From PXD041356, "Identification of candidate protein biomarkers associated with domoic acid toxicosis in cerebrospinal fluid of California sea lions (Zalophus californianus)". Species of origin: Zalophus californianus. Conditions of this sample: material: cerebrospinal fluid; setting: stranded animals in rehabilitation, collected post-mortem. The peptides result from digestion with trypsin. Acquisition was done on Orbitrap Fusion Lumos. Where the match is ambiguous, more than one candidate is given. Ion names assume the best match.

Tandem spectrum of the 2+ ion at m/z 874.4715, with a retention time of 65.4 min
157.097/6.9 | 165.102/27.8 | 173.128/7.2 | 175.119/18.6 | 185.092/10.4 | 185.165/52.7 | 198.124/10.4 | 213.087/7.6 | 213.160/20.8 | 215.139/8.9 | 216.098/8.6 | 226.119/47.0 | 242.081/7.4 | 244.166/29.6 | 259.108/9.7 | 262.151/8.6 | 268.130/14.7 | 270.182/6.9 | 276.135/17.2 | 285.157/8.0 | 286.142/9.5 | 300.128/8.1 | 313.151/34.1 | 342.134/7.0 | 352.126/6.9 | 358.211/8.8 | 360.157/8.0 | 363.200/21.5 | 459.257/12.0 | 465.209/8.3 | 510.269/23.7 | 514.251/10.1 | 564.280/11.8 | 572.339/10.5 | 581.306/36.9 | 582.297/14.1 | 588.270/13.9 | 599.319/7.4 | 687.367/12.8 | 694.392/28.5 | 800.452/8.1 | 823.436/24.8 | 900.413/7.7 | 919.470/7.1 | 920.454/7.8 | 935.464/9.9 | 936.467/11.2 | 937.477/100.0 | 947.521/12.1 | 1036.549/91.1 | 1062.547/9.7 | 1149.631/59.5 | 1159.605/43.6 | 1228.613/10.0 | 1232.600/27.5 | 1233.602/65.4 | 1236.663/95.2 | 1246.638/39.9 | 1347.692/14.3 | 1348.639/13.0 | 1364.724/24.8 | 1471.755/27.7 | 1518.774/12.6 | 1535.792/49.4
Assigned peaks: 175.119 [y1 +R], 262.151 [y2 +S], 363.200 [y3 +T], 510.269 [y4 +F], 581.306 [y5 +A], 694.392 [y6 +L], 823.436 [y7 +E], 937.477 [y8 +N], 1036.549 [y9 +V], 1149.631 [y10 +L], 1236.663 [y11 +S], 1364.724 [y12 +Q], 1535.792 [y14 +GN], 213.160 [b2 +VI], 270.182 [b3 +G], 599.319 [b6 +NQS], 564.280 [y5-NH3], 919.470 [y8-H2O], 920.454 [y8-NH3], 1347.692 [y12-NH3], 1518.774 [y14-NH3], 582.297 [b6-NH3], 185.165 [a2], 216.098 [int. QS], 285.157 [int. IGN]
Assignment: VIGNQSLVNELAFTSR (very high)
Modified residues: none; Monoisotopic mass: 1746.9264 Da; Mass error: +1.1 ppm; Matched intensity: 54%; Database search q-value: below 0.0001; Order not shown by the fragments: V1-I2